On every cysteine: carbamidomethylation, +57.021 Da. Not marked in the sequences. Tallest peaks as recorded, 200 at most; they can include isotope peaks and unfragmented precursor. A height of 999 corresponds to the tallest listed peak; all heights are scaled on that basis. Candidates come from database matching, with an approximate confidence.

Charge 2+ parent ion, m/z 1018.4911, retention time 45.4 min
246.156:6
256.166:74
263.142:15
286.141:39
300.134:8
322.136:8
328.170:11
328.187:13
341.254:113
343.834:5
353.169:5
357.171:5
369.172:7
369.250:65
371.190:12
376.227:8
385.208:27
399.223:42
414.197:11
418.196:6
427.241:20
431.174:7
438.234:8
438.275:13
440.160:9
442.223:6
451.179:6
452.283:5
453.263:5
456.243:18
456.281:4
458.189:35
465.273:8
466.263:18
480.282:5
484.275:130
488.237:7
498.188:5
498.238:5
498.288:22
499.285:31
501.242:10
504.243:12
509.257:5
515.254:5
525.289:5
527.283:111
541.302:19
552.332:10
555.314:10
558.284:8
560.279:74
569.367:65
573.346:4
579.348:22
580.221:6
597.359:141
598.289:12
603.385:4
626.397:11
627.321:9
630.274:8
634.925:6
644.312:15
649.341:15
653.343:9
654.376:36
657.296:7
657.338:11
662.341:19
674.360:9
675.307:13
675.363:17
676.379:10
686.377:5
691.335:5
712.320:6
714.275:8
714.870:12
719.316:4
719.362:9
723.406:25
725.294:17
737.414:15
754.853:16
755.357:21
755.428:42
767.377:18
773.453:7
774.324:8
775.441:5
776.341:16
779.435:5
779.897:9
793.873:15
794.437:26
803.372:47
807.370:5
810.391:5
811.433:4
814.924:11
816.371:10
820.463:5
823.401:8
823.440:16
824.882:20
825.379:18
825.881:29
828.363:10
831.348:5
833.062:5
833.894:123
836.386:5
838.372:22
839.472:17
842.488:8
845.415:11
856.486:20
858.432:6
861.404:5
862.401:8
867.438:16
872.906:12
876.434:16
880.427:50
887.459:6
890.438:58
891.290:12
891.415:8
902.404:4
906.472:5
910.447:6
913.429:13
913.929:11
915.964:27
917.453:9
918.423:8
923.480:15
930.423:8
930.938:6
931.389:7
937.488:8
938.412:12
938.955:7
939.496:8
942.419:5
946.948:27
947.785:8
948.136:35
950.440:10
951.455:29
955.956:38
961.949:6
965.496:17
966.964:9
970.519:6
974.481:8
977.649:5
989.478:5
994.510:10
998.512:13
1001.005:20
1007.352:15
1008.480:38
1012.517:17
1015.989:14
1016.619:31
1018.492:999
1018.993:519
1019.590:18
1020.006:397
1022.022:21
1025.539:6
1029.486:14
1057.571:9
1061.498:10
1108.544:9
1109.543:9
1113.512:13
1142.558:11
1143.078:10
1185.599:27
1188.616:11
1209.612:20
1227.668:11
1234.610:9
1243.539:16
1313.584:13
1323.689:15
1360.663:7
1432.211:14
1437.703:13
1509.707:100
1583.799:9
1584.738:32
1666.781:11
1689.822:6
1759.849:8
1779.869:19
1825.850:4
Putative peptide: LPTSGAPVAEYFPAMEEAR
Chance of being right: 99%
Modifications: none | Formula: C91H138N22O29S | Precursor error: -2.2 ppm | Intensity explained: 38% | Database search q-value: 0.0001 | Residues the ladder does not order: T3-S4, P7-V8, P13-M15, A18-R19
Annotation: 246.16: y(2); 399.22: b(4); 438.23: b(5)-H2O; 456.24: b(5); 499.29: a(6); 504.24: y(4); 527.28: b(6); 657.30: y(11)++; 723.41: b(8); 755.36: y(13)++; 794.44: b(9); 803.37: y(7); 810.39: y(15)-H2O++; 913.43: y(17)++; 913.93: y(17)++ iso1; 923.48: b(10); 950.44: y(8); 961.95: y(18)++; 1018.49: precursor++; 1018.99: precursor++ iso1; 1113.51: y(9); 1313.58: y(11); 1509.71: y(13); 1825.85: y(17)

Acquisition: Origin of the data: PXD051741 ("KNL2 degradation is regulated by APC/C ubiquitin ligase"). Species sampled: Arabidopsis thaliana. The sample: extract: IgG bead affinity purification, in-gel tryptic digest. Enzyme used for proteolysis: trypsin. MS instrument: maXis.